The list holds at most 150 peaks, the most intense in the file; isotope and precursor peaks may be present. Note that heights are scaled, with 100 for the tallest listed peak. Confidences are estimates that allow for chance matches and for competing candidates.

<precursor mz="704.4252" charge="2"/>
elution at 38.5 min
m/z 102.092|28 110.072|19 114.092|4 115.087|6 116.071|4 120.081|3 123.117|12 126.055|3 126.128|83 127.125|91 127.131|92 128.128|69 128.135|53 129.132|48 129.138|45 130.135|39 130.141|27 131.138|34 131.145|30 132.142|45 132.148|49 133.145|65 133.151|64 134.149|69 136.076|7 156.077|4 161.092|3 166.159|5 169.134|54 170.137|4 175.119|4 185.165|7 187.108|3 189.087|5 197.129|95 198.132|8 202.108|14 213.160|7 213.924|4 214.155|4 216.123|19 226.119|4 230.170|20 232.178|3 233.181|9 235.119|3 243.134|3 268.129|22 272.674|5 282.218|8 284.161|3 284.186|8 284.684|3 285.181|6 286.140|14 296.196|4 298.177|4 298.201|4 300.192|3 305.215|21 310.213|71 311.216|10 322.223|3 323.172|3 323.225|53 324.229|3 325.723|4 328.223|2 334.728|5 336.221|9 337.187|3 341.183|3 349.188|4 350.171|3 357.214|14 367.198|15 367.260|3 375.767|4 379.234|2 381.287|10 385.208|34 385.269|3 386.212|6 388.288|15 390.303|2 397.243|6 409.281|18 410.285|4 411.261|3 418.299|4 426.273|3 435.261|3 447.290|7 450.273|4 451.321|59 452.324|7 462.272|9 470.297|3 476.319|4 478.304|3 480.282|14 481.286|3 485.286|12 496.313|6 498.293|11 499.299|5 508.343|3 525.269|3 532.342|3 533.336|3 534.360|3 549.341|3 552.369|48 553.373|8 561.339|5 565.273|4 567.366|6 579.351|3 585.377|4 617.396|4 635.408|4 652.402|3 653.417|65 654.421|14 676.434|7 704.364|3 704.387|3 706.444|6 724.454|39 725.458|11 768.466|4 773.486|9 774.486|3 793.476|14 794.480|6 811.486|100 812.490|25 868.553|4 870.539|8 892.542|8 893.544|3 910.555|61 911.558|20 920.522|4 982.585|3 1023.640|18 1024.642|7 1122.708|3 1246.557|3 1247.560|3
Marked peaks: [(451.321, "y1 +K[+304.2071]"), (552.369, "y2 +T"), (653.417, "y3 +T"), (724.454, "y4 +A"), (811.486, "y5 +S"), (910.555, "y6 +V"), (1023.640, "y7 +I"), (1122.708, "y8 +V"), (189.087, "b2 +ST"), (286.140, "b3 +P"), (385.208, "b4 +V"), (498.293, "b5 +I"), (534.360, "y2-H2O"), (635.408, "y3-H2O"), (706.444, "y4-H2O"), (793.476, "y5-H2O"), (397.243, "y5-H2O(2+)"), (892.542, "y6-H2O"), (268.129, "b3-H2O"), (367.198, "b4-H2O"), (480.282, "b5-H2O"), (579.351, "b6-H2O"), (161.092, "a2"), (357.214, "a4"), (470.297, "a5"), (169.134, "internal PV-CO"), (185.165, "internal VI-CO"), (187.108, "internal VS"), (197.129, "internal PV"), (213.160, "internal VI"), (298.177, "internal TPV"), (300.192, "internal IVS"), (310.213, "internal PVI"), (409.281, "internal PVIV"), (411.261, "internal TPVI"), (496.313, "internal PVIVS"), (305.215, "cleaved tag"), (126.128, "reporter ion"), (127.125, "reporter ion"), (127.131, "reporter ion"), (128.128, "reporter ion"), (128.135, "reporter ion"), (129.132, "reporter ion"), (129.138, "reporter ion"), (130.135, "reporter ion"), (130.141, "reporter ion"), (131.138, "reporter ion"), (131.145, "reporter ion"), (132.142, "reporter ion"), (132.148, "reporter ion"), (133.145, "reporter ion"), (133.151, "reporter ion"), (134.149, "reporter ion"), (170.137, "internal PV-CO isotope"), (198.132, "internal PV isotope"), (311.216, "internal PVI isotope"), (386.212, "b4 isotope"), (410.285, "internal PVIV isotope"), (452.324, "y1 isotope"), (481.286, "b5-H2O isotope"), (499.299, "b5 isotope"), (553.373, "y2 isotope"), (654.421, "y3 isotope"), (725.458, "y4 isotope"), (794.480, "y5-H2O isotope"), (812.490, "y5 isotope"), (893.544, "y6-H2O isotope"), (911.558, "y6 isotope"), (1024.642, "y7 isotope")]
Peptide matches:
1. STPVIVSATTK[+304.2071] 99%
Chemical formula: C56[13C]7H111N13[15N]2O20; Theoretical neutral mass: 1406.8305 Da; Error: +3.8 ppm; Matched intensity: 79%; Bonds covered: 9 of 10; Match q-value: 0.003; Protein match: A-kinase anchor protein 12 (AKAP12, Q02952); Protein positions: 1483-1493; Species: Homo sapiens; Order not fixed by the main ion series: S1-T2

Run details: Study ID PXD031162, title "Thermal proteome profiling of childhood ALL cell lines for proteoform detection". Taxon: Homo sapiens. Cleaved with trypsin. Instrument: Q Exactive HF; fragmentation: HCD.